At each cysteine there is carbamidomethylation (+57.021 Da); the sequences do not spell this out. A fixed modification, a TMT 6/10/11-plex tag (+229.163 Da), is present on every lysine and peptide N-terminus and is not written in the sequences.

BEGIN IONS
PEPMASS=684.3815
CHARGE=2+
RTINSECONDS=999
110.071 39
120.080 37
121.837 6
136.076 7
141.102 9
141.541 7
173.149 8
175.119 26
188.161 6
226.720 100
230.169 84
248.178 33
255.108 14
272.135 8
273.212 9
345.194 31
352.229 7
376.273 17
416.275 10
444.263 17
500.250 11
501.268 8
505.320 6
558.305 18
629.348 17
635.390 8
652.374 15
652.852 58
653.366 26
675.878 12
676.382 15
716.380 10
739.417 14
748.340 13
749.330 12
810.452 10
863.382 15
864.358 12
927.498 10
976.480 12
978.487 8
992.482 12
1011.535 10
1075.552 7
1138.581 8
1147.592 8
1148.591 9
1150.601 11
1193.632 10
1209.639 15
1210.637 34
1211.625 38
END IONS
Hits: {"DVNASFEK": "very strong"}
Mods: only the fixed ones
Elemental formula: C55[13C]8H100N12[15N]2O19
Intensity explained: 34%
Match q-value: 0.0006
Ions assigned: 230.169 -> whole tag | 120.080 -> F immonium | 345.194 -> b1+ | 558.305 -> b3+ | 376.273 -> y1+ | 629.348 -> b4+ | 444.263 -> b2+ | 676.382 -> prec-NH3++ iso1 | 652.374 -> y3+ | 739.417 -> y4+ | 992.482 -> b7+ | 675.878 -> prec-NH3++ | 810.452 -> y5+ | 716.380 -> b5+ | 416.275 -> a2+ | 505.320 -> y2+

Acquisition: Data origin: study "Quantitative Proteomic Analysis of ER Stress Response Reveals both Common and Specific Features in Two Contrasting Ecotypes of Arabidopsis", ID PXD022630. In terms of species, the sample is from Arabidopsis thaliana. Recorded for this sample: material: whole seedlings. Protease: trypsin. Instrument: Q Exactive (fragmentation by HCD).